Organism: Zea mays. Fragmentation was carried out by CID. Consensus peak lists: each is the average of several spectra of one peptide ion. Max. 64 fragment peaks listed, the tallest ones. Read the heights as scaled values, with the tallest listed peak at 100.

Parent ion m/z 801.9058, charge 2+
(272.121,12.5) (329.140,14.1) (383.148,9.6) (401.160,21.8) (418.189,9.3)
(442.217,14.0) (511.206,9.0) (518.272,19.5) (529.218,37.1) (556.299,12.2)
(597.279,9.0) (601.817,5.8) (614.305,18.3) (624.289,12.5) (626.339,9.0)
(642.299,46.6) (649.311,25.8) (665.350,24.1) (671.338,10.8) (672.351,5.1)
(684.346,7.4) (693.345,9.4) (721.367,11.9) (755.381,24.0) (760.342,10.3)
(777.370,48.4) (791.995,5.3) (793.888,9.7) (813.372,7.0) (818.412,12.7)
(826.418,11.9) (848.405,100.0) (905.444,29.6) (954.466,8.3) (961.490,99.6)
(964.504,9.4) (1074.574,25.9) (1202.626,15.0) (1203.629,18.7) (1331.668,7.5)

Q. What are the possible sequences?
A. AEAEQILAQMEELK
Confidence in the match: almost certain

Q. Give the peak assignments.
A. [(848.405, "y7"), (961.490, "y8"), (777.370, "y6"), (642.299, "b6"), (529.218, "b5"), (1074.574, "y9"), (649.311, "y5"), (755.381, "b7"), (401.160, "b4"), (518.272, "y4"), (1203.629, "y10 M+1"), (614.305, "a6"), (1202.626, "y10"), (329.140, "AEQ internal"), (442.217, "AEQI internal"), (272.121, "b3"), (624.289, "b6-H2O"), (826.418, "b8"), (760.342, "y6-NH3"), (383.148, "b4-H2O"), (693.345, "y12-NH3^2"), (511.206, "b5-H2O"), (954.466, "b9"), (1331.668, "y11"), (601.817, "y10^2")]

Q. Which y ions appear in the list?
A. y4, y5, y6, y7, y8, y9, y10 and y11.